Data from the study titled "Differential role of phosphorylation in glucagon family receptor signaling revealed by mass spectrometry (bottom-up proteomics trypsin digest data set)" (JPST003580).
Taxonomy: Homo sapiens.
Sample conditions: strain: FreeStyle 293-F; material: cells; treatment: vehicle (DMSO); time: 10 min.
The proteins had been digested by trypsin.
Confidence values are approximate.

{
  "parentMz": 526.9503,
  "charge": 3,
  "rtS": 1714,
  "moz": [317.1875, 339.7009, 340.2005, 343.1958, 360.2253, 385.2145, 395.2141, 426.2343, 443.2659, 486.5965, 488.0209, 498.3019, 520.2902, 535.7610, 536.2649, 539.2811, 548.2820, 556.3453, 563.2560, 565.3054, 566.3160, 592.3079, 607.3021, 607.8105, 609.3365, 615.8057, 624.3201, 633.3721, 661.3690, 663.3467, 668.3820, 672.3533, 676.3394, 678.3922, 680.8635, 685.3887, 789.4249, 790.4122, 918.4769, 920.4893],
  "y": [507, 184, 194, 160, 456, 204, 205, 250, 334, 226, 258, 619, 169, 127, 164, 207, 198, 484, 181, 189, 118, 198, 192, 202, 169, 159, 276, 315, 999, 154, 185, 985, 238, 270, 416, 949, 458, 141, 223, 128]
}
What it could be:
#1 LLRDYQELM[Carbamidomethyl]NVK	0.80
#2 LLRDYQE[Carbamidomethyl]LMNVK	0.10
Precursor neutral mass: 1577.829 Da
Peak identities (best match): 360.2253: y3; 548.2820: y4; 790.4122: y6; 498.3019: b4; 661.3690: b5; 789.4249: b6; 395.2141: b6++; 918.4769: b7; 343.1958: y3-NH3; 633.3721: a5; 563.2560: int. RDYQ